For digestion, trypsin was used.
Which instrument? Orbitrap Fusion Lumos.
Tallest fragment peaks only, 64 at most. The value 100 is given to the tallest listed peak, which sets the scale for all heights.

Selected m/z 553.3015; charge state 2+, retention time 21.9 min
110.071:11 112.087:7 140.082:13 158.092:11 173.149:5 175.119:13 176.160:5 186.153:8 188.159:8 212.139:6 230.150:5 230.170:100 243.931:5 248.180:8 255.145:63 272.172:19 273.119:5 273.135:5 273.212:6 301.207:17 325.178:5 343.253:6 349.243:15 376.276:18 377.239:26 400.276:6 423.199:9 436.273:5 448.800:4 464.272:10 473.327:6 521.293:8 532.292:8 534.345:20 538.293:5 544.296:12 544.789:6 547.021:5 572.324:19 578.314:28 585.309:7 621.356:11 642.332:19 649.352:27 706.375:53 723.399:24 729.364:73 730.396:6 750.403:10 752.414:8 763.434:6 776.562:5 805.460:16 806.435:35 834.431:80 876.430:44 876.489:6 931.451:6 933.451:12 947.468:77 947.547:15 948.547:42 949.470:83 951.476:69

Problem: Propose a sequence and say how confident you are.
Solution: [+229.1629]-FSGGAGQPR, probability 99%

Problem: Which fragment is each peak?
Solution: 230.170 [whole tag]; 834.431 [b7]; 729.364 [y8]; 255.145 [y2-NH3]; 706.375 [b6]; 806.435 [a7]; 578.314 [b4]; 649.352 [b5]; 377.239 [b1]; 272.172 [y2]; 642.332 [y7]; 349.243 [a1]; 175.119 [y1]; 544.296 [p-H2O(2+)]; 621.356 [a5]; 158.092 [y1-NH3]; 464.272 [b2]; 521.293 [b3]; 112.087 [Imm-R-NH3]; 585.309 [y6]; 544.789 [p-NH3(2+)]; 273.119 [internal-SGGA]; 436.273 [a2]

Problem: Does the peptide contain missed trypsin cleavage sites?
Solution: It has none.

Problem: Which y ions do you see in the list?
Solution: y1, y2, y6, y7 and y8.

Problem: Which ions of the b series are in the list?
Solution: b1, b2, b3, b4, b5, b6 and b7.